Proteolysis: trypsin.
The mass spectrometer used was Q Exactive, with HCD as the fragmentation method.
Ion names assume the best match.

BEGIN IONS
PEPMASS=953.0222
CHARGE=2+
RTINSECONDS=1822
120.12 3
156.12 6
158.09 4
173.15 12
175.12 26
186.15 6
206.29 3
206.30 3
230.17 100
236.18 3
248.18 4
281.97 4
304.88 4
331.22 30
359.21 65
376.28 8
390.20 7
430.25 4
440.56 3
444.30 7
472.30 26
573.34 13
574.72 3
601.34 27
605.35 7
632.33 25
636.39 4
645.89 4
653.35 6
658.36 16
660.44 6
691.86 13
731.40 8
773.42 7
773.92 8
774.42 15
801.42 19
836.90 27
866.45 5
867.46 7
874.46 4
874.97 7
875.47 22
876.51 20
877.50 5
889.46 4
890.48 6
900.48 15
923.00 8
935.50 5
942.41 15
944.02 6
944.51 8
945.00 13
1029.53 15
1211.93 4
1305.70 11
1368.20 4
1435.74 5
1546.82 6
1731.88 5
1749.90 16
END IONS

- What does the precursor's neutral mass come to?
  1904.030 Da, found by subtracting 1.00728 from the m/z and multiplying the difference by 2.

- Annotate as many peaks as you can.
  m/z 175.12: y1
m/z 660.44: y3
m/z 876.51: y5
m/z 1546.82: y11
m/z 773.92: y11^2+
m/z 359.21: b1
m/z 472.30: b2
m/z 601.34: b3
m/z 658.36: b4
m/z 801.42: b5
m/z 900.48: b6
m/z 1029.53: b7
m/z 158.09: y1-NH3
m/z 331.22: a1
m/z 444.30: a2
m/z 573.34: a3
m/z 773.42: a5
m/z 944.02: prec-H2O^2+
m/z 944.51: prec-NH3^2+
m/z 230.17: cleaved tag

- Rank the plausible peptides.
  [TMT6plex]-ELEGE[Methyl]VESEQK[TMT6plex]R (90%)

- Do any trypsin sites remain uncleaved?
  Uncut after K11; total 1.